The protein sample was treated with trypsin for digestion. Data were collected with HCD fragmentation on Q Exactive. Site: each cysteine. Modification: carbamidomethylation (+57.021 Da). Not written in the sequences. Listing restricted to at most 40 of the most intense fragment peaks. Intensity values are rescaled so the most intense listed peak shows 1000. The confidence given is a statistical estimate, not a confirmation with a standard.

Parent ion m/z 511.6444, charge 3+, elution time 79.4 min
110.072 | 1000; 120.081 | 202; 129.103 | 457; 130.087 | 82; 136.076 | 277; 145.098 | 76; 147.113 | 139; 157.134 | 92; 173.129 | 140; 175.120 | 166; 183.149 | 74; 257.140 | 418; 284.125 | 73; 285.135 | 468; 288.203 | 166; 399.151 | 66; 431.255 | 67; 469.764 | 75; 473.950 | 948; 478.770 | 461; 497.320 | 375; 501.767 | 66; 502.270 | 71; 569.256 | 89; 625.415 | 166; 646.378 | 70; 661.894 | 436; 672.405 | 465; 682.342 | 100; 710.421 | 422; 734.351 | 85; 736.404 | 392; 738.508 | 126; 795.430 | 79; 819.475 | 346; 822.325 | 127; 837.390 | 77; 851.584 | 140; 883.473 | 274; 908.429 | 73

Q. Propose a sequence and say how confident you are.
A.
1. IPGEDAVLLKPRPK (prob. 99%)

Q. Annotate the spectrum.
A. {"473.950": "y13+++", "129.103": "y1-H2O", "661.894": "y12++", "710.421": "y13++", "497.320": "y4", "625.415": "y5", "851.584": "y7", "147.113": "y1", "682.342": "b7", "569.256": "int(PGEDAV)", "130.087": "y1-NH3", "795.430": "b8", "183.149": "a2", "284.125": "int(PGE)", "399.151": "int(PGED)"}